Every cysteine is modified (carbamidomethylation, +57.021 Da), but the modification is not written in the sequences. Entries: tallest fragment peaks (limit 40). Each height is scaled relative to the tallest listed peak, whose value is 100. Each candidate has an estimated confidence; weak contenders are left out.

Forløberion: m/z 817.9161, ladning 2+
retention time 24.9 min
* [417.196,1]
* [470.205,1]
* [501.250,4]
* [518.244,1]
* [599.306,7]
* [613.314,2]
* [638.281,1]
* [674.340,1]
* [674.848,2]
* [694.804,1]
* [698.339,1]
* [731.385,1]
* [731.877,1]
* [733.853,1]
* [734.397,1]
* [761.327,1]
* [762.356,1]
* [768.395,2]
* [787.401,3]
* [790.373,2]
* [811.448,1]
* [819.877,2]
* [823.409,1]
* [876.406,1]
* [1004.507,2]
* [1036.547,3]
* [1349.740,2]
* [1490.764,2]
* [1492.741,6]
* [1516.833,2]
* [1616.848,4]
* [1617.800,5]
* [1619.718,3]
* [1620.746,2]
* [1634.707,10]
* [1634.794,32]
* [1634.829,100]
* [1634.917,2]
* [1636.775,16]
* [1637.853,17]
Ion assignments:
y5	599.306
y6	762.356
y7	876.406
y8	1004.507
y11++	674.340
b4	417.196
b5	518.244
b9	1036.547
b6-H2O	613.314
precursor	1634.829
y11++ 13C	674.848
Ranked matches:
1. TSVETIKNYPPEEK (good, 90%)
PTMs: none | Chemical formula: C72H115N17O26 | Monoisotopic mass: 1633.8199 Da | Error: -1.4 ppm | Intensity explained: 49% | Cleavages seen: 7 of 13 | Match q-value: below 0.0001 | Order taken from the database: T1-V3, P10-K14

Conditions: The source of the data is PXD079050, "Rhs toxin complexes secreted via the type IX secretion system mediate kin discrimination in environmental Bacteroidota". The biological source of the sample is Chryseobacterium nematophagum. The sample: material: culture supernatant (secreted proteins); time: overnight culture; extract: TCA precipitation. Protease used: trypsin. Data were collected on timsTOF HT.